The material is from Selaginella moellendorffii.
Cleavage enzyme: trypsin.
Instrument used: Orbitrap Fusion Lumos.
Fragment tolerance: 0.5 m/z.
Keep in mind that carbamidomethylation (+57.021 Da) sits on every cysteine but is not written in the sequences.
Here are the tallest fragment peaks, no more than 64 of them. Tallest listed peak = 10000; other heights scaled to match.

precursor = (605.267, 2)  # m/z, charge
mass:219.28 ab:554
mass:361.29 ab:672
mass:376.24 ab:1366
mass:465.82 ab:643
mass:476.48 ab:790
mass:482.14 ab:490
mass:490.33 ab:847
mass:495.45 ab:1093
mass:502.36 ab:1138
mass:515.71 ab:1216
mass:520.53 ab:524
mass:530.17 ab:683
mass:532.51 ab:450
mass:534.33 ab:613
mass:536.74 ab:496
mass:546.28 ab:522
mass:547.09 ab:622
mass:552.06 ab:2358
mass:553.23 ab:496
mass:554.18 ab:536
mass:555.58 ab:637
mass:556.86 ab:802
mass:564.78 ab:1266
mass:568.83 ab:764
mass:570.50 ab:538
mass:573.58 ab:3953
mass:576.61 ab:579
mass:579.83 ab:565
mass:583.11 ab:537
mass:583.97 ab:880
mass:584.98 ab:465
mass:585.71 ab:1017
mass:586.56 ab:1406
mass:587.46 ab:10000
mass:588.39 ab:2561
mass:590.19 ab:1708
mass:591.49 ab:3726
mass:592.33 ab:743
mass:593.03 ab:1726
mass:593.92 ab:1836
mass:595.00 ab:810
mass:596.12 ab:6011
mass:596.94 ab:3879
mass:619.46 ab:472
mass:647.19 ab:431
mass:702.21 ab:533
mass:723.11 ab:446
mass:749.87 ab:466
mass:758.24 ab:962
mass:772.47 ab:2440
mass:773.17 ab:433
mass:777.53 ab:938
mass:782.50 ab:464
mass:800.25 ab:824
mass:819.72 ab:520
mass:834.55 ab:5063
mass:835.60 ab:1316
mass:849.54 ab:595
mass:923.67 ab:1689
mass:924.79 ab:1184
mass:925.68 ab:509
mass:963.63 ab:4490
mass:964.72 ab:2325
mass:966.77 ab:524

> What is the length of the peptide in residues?
Residues: 10.

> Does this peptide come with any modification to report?
Yep: oxidation on M1.

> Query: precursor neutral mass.
From (m/z − 1.00728) × 2 we get 1208.519 Da.

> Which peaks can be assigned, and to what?
361.29 -> y3, 490.33 -> y4, 591.49 -> y5, 777.53 -> y6, 834.55 -> y7, 963.63 -> y8, 376.24 -> b3, 619.46 -> b5, 849.54 -> b7, 219.28 -> a2, 596.12 -> prec-18^2, 592.33 -> y5+i, 835.60 -> y7+i, 964.72 -> y8+i

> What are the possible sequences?
M(+15.99)VEGWTEGER - 0.98

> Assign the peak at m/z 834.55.
Identity of m/z 834.55: y7 - the last 7 residues (GWTEGER), charge 1+.